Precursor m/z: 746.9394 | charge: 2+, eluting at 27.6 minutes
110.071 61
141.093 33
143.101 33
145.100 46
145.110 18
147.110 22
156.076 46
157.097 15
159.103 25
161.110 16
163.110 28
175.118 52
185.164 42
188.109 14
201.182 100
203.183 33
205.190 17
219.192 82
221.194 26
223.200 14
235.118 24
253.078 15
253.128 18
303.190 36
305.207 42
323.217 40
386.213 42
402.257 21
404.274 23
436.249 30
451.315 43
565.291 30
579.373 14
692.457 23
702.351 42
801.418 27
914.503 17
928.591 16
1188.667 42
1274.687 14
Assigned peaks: 451.315 y1, 579.373 y2, 692.457 y3, 928.591 y5, 436.249 b1, 565.291 b2, 702.351 b3, 801.418 b4, 914.503 b5, 110.071 Imm-H
Possible identities:
- (itraq8)-MEHVIQK(itraq8) - 0.99
Calculated monoisotopic mass: 1491.8693 Da; Mass error: -3.4 ppm; Explained intensity: 24%; Backbone bonds with an ion: 6 of 6; Source protein: Putative RNA polymerase-associated protein RTF1-like (C7M84_013768, A0A3R7SN67); Position in protein: 272-278; Residues whose order the peaks leave open: none

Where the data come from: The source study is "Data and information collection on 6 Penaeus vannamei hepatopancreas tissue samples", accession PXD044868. The sample was prepared from Penaeus vannamei. Sample details: material: hepatopancreas; treatment: white spot syndrome virus infection; time: 12 h post infection. Peptides were produced with trypsin as the protease. Note that the instrument was Q Exactive HF.